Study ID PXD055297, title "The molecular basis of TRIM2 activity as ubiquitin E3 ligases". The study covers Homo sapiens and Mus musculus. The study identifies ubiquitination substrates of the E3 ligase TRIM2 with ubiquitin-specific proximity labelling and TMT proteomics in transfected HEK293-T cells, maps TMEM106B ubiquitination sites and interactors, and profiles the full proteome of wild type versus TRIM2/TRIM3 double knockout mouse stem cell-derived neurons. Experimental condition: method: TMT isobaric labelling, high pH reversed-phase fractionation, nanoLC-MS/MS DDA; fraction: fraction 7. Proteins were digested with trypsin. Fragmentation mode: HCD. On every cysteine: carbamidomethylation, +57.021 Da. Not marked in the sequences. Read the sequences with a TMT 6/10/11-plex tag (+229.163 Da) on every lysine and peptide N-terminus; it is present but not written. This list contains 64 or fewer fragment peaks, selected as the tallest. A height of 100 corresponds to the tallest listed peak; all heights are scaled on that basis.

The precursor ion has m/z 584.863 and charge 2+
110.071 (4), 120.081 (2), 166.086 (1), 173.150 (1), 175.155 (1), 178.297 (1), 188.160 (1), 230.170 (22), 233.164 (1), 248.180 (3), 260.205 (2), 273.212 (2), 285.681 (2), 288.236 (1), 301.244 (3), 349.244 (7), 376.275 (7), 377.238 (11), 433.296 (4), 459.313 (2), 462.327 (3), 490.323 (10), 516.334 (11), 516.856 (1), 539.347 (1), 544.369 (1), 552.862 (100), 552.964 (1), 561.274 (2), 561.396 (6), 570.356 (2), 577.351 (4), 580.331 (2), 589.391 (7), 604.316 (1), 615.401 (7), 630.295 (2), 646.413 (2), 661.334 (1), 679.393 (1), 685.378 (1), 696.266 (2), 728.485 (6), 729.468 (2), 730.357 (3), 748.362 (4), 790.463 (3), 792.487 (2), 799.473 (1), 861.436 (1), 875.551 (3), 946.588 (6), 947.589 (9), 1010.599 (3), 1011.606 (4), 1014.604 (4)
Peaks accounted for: imm(H) 110.071, intact tag 230.170, a1 301.244, y1 376.275, y2 490.323, y3 589.391, y4 646.413
Candidate: VHGGVNK, 90%
Mods: only the fixed ones; Elemental formula: C46[13C]8H91N13[15N]2O13; Explained intensity: 19%; Bonds covered: 4 of 6; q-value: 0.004; Precursor neutral mass: 1167.711 Da; Order not shown by the fragments: V1-G3